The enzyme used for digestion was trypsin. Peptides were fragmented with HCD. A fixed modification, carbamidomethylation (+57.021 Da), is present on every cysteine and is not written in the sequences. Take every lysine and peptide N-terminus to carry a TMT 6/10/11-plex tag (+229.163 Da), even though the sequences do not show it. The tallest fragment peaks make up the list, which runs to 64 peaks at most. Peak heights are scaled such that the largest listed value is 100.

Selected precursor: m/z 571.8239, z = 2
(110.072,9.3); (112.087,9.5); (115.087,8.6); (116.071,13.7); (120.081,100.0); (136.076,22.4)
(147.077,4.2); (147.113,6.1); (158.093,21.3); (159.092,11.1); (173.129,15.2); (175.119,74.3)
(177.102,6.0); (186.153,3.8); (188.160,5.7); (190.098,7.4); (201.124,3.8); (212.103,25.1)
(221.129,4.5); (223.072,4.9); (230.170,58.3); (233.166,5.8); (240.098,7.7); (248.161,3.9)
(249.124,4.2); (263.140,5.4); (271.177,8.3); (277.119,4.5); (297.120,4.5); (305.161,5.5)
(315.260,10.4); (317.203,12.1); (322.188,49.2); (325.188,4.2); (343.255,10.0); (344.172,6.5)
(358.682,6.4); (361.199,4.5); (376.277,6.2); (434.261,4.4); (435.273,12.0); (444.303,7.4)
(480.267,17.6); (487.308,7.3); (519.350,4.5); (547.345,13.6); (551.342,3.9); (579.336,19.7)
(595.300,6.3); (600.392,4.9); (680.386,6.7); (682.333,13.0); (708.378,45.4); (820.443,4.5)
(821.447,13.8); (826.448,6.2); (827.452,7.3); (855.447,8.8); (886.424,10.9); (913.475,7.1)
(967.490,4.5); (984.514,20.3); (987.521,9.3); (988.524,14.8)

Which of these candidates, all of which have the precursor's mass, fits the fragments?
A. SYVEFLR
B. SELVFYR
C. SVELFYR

Candidate A: SYVEFLR. Looking at matched b and y ions, we get 8 for A, 3 for B and 3 for C.

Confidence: 99%
Peak annotations:
  175.119 y1
  435.273 y3
  826.448 y6
  317.203 b1
  480.267 b2
  579.336 b3
  708.378 b4
  855.447 b5
  158.093 y1-NH3
  271.177 y2-NH3
  551.342 a3
  680.386 a4
  827.452 a5
  249.124 EF-CO internal
  263.140 YV internal
  277.119 EF internal
  112.087 imm R-NH3
  120.081 imm F
  136.076 imm Y
  230.170 cleaved tag